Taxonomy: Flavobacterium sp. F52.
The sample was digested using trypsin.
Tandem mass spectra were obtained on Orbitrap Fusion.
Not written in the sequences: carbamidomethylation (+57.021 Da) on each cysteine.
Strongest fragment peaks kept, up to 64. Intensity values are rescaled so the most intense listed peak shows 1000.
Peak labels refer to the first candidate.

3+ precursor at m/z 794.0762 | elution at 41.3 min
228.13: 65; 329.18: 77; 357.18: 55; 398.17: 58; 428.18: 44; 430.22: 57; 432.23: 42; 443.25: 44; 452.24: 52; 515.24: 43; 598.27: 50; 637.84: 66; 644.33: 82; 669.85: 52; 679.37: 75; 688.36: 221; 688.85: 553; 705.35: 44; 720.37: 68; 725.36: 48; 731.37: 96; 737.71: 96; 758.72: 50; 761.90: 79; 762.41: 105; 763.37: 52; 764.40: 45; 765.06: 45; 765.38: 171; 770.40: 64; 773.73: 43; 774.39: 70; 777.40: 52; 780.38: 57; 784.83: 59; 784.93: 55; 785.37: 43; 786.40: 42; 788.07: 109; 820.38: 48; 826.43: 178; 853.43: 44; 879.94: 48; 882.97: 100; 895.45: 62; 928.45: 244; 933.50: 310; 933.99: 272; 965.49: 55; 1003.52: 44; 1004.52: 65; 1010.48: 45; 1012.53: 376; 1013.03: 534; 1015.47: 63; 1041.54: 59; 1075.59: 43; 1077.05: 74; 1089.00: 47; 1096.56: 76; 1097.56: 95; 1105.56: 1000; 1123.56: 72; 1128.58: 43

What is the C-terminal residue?
Lysine [K].

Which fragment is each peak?
y4+: 452.24
y6+: 679.37
y8+: 895.45
y9+: 1010.48
y10+: 1123.56
y12++: 669.85
y14++: 761.90
y15++: 826.43
y16++: 882.97
y17++: 933.50
y19++: 1012.53
y20++: 1077.05
y21++: 1105.56
y22+++: 770.40
b3+: 228.13
b4+: 357.18
b6+: 515.24
y19-H2O++: 1003.52
y21-H2O++: 1096.56
b7-H2O+: 598.27
b16-H2O++: 784.93
a4+: 329.18
precursor-H2O+++: 788.07
y14++ 13C: 762.41
y19++ 13C: 1013.03

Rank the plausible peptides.
* AVGEGTTLEALSKLDTDNLFASK: 99%